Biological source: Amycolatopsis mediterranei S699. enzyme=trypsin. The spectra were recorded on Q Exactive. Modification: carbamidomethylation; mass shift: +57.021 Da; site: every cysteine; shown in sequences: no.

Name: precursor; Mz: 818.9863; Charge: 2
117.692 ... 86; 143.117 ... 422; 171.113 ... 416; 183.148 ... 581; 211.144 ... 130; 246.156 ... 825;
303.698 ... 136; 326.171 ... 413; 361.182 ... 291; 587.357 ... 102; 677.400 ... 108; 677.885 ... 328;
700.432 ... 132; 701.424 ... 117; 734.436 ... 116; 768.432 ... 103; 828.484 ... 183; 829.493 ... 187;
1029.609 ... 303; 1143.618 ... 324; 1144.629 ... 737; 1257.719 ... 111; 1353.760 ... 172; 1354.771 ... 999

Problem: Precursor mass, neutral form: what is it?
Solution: The value is 1635.958 Da, the product of (m/z − 1.00728) and 2.

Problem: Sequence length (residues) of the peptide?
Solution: The peptide has 15 residues.

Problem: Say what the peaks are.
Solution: y2+ = 246.156, internal LP-CO = 183.148, a2+ = 143.117, b2+ = 171.113, internal PID = 326.171, y10+ = 1143.618, y3+ = 361.182, y7+ 13C = 829.493, y7+ = 828.484, y12+ = 1353.760, y6+ = 700.432, internal LP = 211.144, y12++ = 677.400, y5+ = 587.357

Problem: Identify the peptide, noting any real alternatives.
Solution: GILPIDSLQLLIDAR
Match probability: 99%

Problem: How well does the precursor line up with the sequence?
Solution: The m/z calculates to 818.9853, so the error is +1.3 ppm.

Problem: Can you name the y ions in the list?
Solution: y2, y3, y5, y6, y7, y10 and y12.

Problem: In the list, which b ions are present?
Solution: b2.

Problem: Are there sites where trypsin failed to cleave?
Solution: No missed sites.